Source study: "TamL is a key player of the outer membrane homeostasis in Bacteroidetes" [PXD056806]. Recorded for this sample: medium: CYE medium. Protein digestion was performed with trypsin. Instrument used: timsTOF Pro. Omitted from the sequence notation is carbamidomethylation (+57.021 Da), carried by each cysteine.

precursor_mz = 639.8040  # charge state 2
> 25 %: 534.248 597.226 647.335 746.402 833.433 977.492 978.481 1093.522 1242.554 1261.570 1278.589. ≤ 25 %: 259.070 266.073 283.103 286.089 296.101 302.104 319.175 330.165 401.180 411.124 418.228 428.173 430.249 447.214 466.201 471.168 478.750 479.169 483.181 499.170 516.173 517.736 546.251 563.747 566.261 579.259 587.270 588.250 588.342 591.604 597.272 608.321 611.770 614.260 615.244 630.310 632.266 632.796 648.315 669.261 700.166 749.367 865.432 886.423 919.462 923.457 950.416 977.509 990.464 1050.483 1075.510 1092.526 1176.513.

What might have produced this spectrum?
WDGSSVLSEGNK (99%)

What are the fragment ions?
internal-LSE 330.165, y4 447.214, y5 534.248, b6-H2O 614.260, y6-NH3 630.310, b6 632.266, y6 647.335, y7 746.402, y8 833.433, y10 977.492, y11-NH3 1075.510, y11 1092.526, parent 1278.589

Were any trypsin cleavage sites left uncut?
It has none.

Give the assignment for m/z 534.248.
Ion y5 is the peak at m/z 534.248: the last 5 residues (SEGNK), charge 1+.

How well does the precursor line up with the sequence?
Compared with the calculated m/z (639.8017), the error amounts to +3.6 ppm.

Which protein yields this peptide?
SusC/RagA family TonB-linked outer membrane protein (BKM63_20805, A0A1J7C2A0), residues 614 to 625 (other genes whose proteins hold it: 1).